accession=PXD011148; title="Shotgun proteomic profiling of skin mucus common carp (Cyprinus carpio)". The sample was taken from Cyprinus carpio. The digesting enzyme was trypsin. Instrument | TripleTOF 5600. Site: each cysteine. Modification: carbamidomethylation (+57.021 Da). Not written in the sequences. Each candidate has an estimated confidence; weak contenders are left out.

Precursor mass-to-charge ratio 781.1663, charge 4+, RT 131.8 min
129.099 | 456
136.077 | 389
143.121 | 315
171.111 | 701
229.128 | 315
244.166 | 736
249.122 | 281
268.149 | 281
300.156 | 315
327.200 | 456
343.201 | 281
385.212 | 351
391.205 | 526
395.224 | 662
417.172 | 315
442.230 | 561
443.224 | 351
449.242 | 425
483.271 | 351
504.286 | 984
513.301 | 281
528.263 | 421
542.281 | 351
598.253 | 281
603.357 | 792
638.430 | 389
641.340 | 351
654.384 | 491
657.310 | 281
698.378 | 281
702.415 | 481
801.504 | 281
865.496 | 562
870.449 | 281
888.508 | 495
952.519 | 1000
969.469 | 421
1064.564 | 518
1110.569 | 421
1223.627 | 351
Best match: GLVDGVLEADIVEALQEFGTISYVVLM[Oxidation]PK
Estimated confidence: 90%
Formula: C142H229N31O45S
Bonds covered: 12 of 28
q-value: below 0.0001
Annotation: [(136.077, "imm. Y"), (171.111, "b2"), (244.166, "y2"), (300.156, "int(ADI)"), (343.201, "y6-NH3^2"), (385.212, "b4"), (391.205, "y3"), (442.230, "b5"), (449.242, "int(SYVV)"), (504.286, "y4"), (603.357, "y5"), (654.384, "b7"), (702.415, "y6"), (865.496, "y7"), (952.519, "y8"), (969.469, "b10"), (1064.564, "b11-H2O")]